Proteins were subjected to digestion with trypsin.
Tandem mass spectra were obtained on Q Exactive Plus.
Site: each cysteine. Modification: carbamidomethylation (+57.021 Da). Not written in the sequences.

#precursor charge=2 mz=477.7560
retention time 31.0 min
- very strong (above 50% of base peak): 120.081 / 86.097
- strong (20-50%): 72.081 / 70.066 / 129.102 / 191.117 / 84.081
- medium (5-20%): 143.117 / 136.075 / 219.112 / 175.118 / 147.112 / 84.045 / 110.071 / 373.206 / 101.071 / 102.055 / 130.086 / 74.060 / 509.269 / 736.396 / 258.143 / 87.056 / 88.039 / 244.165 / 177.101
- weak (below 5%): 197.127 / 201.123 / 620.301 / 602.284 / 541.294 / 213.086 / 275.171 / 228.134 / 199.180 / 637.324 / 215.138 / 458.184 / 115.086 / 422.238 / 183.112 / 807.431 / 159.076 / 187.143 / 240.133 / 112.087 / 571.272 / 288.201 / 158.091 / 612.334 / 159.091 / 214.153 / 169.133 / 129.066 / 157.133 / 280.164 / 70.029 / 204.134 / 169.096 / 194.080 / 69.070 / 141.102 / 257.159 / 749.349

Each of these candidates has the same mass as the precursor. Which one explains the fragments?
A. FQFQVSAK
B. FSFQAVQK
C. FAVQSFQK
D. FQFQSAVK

Which one? C, FAVQSFQK. Matching the b and y ions to the spectrum gives 2 for A, 3 for B, 8 for C and 2 for D.

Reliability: high, 99%
Assignments: imm V at 72.081, imm Q-17 at 84.045, imm K-17 at 84.081, imm Q at 101.071, imm F at 120.081, y1-18 at 129.102, y1-17 at 130.086, y1 at 147.112, a2 at 191.117, b2 at 219.112, y2-18 at 257.159, y2-17 at 258.143, y2 at 275.171, y3 at 422.238, y4 at 509.269, y5-17 at 620.301, y5 at 637.324, y6 at 736.396, y7 at 807.431